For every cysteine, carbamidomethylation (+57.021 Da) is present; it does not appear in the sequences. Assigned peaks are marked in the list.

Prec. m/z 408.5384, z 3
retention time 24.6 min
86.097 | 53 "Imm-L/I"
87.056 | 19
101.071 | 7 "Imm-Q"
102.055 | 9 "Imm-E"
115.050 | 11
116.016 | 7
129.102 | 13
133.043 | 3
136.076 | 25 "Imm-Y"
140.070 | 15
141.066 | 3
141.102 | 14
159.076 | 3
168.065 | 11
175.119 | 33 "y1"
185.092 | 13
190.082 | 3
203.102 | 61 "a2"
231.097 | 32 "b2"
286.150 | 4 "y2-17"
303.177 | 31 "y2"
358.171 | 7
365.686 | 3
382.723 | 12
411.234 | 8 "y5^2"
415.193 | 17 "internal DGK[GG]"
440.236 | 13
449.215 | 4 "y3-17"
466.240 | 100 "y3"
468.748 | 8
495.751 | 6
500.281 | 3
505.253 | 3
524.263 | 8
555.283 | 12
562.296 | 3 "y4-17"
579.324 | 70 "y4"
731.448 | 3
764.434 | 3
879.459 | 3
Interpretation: TEDGK[GG]IYQR
ID confidence: very high, 99%
Next best: none in contention
Modifications: a diglycine remnant of ubiquitin on K5
Formula: C51H82N16O19
Calculated mass: 1222.5942 Da
Intensity explained: 70%
Cleavages seen: 6 of 8
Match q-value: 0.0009
Protein match: Succinate dehydrogenase [ubiquinone] flavoprotein subunit, mitochondrial (Sdha, Q8K2B3)

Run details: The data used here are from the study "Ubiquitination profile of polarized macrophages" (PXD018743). Sample from Mus musculus. The sample: material: macrophages; treatment: lipopolysaccharide; extract: K-ε-GG ubiquitin remnant peptide enrichment. Proteins were cut into peptides with trypsin. Instrument = Q Exactive; fragmentation = HCD.